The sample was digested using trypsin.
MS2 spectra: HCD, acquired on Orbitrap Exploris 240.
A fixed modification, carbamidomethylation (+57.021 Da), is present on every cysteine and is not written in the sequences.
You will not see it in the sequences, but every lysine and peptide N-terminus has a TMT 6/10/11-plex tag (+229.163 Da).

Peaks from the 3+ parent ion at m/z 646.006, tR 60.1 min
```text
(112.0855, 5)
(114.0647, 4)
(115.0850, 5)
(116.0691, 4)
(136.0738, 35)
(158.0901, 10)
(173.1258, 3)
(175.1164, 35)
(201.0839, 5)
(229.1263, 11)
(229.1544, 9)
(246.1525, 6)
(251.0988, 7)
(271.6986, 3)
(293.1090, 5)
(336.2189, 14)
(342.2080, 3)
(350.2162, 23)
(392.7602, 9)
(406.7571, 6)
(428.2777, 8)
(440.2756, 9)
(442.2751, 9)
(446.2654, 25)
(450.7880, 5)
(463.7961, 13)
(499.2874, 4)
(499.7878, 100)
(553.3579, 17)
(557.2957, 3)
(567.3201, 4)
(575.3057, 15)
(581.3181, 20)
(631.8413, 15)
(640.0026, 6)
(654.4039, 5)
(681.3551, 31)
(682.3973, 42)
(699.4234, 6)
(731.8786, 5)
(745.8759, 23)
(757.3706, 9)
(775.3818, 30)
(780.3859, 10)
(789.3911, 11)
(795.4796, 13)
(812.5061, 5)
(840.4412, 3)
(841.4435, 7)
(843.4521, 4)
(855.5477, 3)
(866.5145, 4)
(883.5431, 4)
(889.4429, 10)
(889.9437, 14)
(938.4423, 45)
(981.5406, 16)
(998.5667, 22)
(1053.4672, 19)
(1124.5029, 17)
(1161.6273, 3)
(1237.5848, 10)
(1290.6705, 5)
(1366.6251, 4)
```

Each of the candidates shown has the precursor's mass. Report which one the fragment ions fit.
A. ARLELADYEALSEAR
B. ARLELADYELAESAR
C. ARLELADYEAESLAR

C, peptide ARLELADYEAESLAR. In terms of matched b and y ions, the counts are 22 for A, 20 for B and 25 for C.

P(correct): 99%
Interpreted peaks: {"112.0855": "imm R-NH3", "136.0738": "imm Y", "158.0901": "y1-NH3", "175.1164": "y1", "201.0839": "internal EA", "229.1263": "y2-NH3", "229.1544": "b2++", "246.1525": "y2", "293.1090": "internal YE", "342.2080": "y3-NH3", "350.2162": "b4++", "406.7571": "b5++", "440.2756": "b2-NH3", "442.2751": "b6++", "446.2654": "y4", "499.7878": "b7++", "553.3579": "b3-NH3", "557.2957": "y5-H2O", "575.3057": "y5", "581.3181": "b8++", "640.0026": "parent-H2O+++", "681.3551": "b10++", "682.3973": "b4-NH3", "699.4234": "b4", "745.8759": "b11++", "757.3706": "y7-H2O", "775.3818": "y7", "780.3859": "b12-H2O++", "789.3911": "b12++", "795.4796": "b5-NH3", "812.5061": "b5", "855.5477": "a6", "866.5145": "b6-NH3", "883.5431": "b6", "938.4423": "y8", "981.5406": "b7-NH3", "998.5667": "b7", "1053.4672": "y9", "1124.5029": "y10", "1161.6273": "b8", "1237.5848": "y11", "1290.6705": "b9", "1366.6251": "y12"}